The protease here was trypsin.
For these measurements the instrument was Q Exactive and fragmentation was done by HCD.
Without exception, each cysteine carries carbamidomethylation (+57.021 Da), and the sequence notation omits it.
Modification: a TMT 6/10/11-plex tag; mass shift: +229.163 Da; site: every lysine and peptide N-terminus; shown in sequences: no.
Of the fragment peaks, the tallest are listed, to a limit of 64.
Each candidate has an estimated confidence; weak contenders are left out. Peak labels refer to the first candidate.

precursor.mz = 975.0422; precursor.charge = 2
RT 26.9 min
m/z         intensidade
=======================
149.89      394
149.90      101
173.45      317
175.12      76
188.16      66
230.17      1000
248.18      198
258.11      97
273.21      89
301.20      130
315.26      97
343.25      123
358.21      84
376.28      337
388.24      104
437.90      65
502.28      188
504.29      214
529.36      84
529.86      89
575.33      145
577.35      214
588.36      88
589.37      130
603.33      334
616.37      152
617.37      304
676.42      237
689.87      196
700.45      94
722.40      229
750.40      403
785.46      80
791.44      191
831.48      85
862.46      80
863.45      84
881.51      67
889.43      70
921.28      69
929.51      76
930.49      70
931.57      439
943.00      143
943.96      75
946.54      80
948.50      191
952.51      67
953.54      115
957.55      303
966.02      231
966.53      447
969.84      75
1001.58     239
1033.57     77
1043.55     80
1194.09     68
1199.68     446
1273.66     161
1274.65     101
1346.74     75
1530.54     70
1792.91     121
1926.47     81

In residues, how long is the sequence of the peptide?
14 residues in total.

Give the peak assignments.
| m/z | ion |
|---|---|
| 230.17 | intact tag |
| 273.21 | a1+ |
| 301.20 | b1+ |
| 376.28 | y1+ |
| 388.24 | b2+ |
| 502.28 | b3+ |
| 575.33 | a4+ |
| 577.35 | y3+ |
| 603.33 | b4+ |
| 676.42 | y4+ |
| 722.40 | a5+ |
| 750.40 | b5+ |
| 791.44 | y5+ |
| 930.49 | b7-H2O+ |
| 948.50 | b7+ |
| 966.02 | precursor-H2O++ |
| 966.53 | precursor-NH3++ |
| 1001.58 | y7+ |
| 1199.68 | y9+ |
| 1273.66 | b10+ |
| 1346.74 | y10+ |

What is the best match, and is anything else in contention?
ASNTFPTPLDVSNK (99%)

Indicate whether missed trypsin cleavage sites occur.
No, none.

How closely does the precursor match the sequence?
Theoretical m/z 975.0408; mass error +1.4 ppm.

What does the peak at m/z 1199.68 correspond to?
Identity of m/z 1199.68: y9+ - the last 9 residues (PTPLDVSNK), charge 1+.